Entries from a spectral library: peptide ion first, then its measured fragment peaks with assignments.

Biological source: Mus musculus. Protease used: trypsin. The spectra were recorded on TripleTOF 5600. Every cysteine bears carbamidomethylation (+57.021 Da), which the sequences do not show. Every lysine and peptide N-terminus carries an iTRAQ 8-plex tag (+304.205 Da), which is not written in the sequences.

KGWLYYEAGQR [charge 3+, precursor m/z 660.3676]
136.072	31	?
141.094	21	?
143.100	31	?
145.104	33	?
147.108	37	?
159.103	21	?
160.086	29	?
161.110	19	?
175.118	28	y1
201.182	100	?
203.182	35	?
213.088	20	?
219.194	50	?
221.193	21	?
305.210	53	cleaved tag
312.155	24	?
323.221	15	?
376.250	32	?
388.284	17	?
431.233	38	y4
451.318	66	?
505.289	24	?
560.277	25	y5
564.405	28	?
668.407	15	?
691.354	51	?
723.340	31	y6
737.497	17	?
774.450	15	?
886.403	32	y7
952.621	23	a3
980.622	16	b3
999.481	34	y8
999.503	30	?
1235.738	42	?
1236.779	22	?
1242.583	36	y10
1243.609	23	?
1455.685	14	?
1674.899	35	?
Confidence: near certain, 99%

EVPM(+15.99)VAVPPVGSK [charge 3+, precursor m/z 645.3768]
141.093	9	?
143.101	11	?
145.105	10	?
147.108	10	?
160.088	25	?
162.095	16	?
169.135	21	?
201.180	20	?
203.183	10	?
219.192	16	?
221.194	11	?
245.098	22	?
305.209	20	cleaved tag
344.169	10	?
389.205	10	?
434.254	93	b1
451.310	15	y1
505.330	12	a2
533.322	100	b2
533.342	23	?
538.343	8	y2
595.373	40	y3
630.364	15	b3
694.435	12	y4
713.417	12	?
777.411	36	b4
777.446	11	?
791.484	10	?
791.487	14	y5
791.507	17	?
876.470	9	b5
883.512	15	b6-64
888.532	43	?
888.542	42	y6
888.559	29	?
888.581	8	?
947.503	10	b6
947.532	14	?
1046.569	9	b7
1046.613	9	?
Confidence: near certain, 99%